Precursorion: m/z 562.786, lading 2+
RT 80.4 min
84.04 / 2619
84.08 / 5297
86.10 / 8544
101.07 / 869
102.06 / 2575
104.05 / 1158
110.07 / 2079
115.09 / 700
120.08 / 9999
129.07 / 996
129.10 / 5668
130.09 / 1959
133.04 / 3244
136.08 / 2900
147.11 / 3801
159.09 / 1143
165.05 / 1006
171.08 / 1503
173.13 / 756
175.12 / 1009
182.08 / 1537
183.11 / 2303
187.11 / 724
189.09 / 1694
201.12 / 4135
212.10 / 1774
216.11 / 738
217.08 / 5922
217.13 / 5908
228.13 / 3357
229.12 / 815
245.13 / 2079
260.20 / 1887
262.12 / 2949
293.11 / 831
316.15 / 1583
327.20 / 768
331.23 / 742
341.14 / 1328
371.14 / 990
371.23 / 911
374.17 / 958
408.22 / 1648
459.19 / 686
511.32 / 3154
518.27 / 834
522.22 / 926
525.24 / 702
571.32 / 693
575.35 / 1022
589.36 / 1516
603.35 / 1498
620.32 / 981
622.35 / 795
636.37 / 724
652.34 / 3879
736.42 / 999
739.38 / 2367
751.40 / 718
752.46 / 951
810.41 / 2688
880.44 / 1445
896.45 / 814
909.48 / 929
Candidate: EVC(cam)FTVEIK
Est. probability: 0.90
PTMs: carbamidomethylation on C3 | Elemental formula: C50H81N11O16S | Calculated monoisotopic mass: 1123.5583 Da | Explained intensity: 42% | Cleavages seen: 5 of 8 | Protein match: Staphylococcal nuclease domain-containing protein (snd1, A0A8C4P0P1) | Organism: Dicentrarchus labrax | Order not fixed by the main ion series: E1-V2, T5-E7
Annotation: {"y1": 147.11, "y2": 260.20, "y5": 589.36, "y6": 736.42, "y7": 896.45, "b2": 229.12, "y1-H2O": 129.10, "y1-NH3": 130.09, "y3-H2O": 371.23, "b3-H2O": 371.14, "a1": 102.06, "a2": 201.12, "Imm-E-H2O": 84.04, "Imm-K-NH3": 84.08, "Imm-L/I": 86.10, "Imm-F": 120.08, "Imm-C(cam)": 133.04}
Likely co-fragmented peptide: TDVASPFGGFK, charge 2, m/z 563.28; its peaks: b2 217.08, b3 316.15, y4 408.22, y6 652.34, y7 739.38, y8 810.41, y9 909.48

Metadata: organism=Dicentrarchus labrax. The sample: material: liver; time: 85 days of feeding. The digest was prepared with trypsin. Run on Q Exactive.